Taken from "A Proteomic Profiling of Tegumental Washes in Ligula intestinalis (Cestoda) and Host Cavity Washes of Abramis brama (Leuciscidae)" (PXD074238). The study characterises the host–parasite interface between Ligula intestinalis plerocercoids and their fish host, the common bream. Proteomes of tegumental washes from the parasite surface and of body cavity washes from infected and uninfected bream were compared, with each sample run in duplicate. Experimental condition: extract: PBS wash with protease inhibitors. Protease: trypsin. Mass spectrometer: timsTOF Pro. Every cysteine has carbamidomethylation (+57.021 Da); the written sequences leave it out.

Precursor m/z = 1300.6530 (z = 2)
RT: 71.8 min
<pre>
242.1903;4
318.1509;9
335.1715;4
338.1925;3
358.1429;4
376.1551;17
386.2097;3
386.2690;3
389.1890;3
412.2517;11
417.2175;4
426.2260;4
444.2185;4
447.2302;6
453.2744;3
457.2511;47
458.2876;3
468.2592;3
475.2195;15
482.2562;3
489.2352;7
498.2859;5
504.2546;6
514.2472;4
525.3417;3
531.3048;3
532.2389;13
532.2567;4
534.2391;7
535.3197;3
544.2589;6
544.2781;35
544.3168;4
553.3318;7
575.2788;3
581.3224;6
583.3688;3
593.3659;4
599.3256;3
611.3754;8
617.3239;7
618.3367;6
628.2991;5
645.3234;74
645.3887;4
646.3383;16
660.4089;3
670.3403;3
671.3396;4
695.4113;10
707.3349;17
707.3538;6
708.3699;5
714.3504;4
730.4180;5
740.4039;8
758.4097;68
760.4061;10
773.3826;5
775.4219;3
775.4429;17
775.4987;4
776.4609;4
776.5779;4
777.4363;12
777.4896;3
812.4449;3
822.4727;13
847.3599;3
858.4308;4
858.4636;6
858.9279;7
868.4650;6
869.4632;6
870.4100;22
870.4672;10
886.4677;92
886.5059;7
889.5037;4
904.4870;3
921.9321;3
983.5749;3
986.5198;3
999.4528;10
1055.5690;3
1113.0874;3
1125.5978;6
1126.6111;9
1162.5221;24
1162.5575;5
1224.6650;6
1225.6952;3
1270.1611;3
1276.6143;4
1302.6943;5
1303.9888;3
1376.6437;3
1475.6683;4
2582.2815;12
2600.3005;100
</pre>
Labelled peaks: y4 at 457.2511 | y5 +S at 544.2781 | y6 +Y at 707.3538 | y7 +Y at 870.4100 | y8 +E at 999.4528 | y9 +Y at 1162.5221 | y11 +TI at 1376.6437 | y20^2 at 1113.0874 | b3 +M[Oxidation]LN[Deamidated] at 376.1551 | b4 +V at 475.2195 | b5 +G at 532.2389 | b6 +L at 645.3234 | b7 +L at 758.4097 | b8 +Q at 886.4677 | b11 +PAA at 1125.5978 | b12 +V at 1224.6650 | b3-H2O at 358.1429 | b6-NH3 at 628.2991 | b7-H2O at 740.4039 | b8-CH4SO at 822.4727 | b8-H2O at 868.4650 | a4 at 447.2302 | a7 at 730.4180 | precursor at 2600.3005 | internal GLLQ at 412.2517 | internal PAAVTI at 553.3318 | b8-H2O iso1 at 869.4632
Ranking:
1. M[Oxidation]LN[Deamidated]VGLLQPAAVTIYEYYSPNAR, near certain, 98%
Formula: C118H182N28O36S
Calculated monoisotopic mass: 2599.2992 Da
Precursor error: -3.0 ppm
Share of listed intensity explained: 62%
Measured neutral mass: 2599.291 Da